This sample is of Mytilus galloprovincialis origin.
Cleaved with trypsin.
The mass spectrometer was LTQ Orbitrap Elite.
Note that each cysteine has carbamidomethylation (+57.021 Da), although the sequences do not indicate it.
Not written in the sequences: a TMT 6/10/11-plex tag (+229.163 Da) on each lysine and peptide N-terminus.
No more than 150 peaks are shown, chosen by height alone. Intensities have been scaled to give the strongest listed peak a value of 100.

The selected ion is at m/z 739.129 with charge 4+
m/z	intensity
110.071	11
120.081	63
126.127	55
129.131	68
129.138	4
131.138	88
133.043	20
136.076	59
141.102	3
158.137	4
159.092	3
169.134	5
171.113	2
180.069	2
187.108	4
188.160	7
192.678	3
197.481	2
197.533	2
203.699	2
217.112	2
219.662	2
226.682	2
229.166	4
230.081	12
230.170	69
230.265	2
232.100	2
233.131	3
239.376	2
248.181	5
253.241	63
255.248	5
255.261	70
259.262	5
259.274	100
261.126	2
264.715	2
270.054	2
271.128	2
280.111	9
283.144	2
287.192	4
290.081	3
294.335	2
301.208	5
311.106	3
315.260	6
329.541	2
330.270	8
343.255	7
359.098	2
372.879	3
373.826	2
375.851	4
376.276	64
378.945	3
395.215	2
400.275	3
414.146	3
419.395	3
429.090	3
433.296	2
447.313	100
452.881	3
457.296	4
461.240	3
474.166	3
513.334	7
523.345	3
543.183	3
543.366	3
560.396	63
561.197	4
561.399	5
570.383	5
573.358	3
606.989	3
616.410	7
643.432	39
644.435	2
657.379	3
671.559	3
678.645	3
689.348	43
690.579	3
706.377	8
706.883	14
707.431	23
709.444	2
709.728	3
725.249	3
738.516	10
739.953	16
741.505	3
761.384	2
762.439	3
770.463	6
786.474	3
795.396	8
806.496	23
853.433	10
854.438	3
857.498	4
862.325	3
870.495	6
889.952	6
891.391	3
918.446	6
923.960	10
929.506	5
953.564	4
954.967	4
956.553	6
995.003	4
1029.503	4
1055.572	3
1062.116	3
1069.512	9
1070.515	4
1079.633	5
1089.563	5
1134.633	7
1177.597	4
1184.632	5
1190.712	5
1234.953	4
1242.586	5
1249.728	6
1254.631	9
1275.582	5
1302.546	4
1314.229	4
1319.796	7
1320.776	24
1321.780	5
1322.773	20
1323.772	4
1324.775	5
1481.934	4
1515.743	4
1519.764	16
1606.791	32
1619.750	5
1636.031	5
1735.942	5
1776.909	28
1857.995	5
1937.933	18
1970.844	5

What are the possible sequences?
ACLDKPSCESVACFYM[+15.9949]LAK [99%]

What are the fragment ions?
376.276 -> y1+, 447.313 -> y2+, 560.396 -> y3+, 707.431 -> y4+, 870.495 -> y5+, 1177.597 -> y7+, 301.208 -> b1+, 461.240 -> b2+, 689.348 -> b4+, 1519.764 -> b9+, 1606.791 -> b10+, 853.433 -> b11++, 1776.909 -> b12+, 543.366 -> y3-NH3+, 643.432 -> y4-CH4SO+, 806.496 -> y5-CH4SO+, 953.564 -> y6-CH4SO+, 1184.632 -> y8-CH4SO+, 795.396 -> b10-NH3++, 474.166 -> internal PSCE, 561.197 -> internal PSCES, 657.379 -> internal DKPS, 120.081 -> immonium F, 133.043 -> immonium C(cam), 136.076 -> immonium Y, 230.170 -> tag ion, 126.127 -> reporter ion, 129.131 -> reporter ion, 129.138 -> reporter ion, 131.138 -> reporter ion, 561.399 -> y3+ isotope, 644.435 -> y4-CH4SO+ isotope

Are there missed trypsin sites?
It has none.

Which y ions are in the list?
y1, y2, y3, y4, y5 and y7.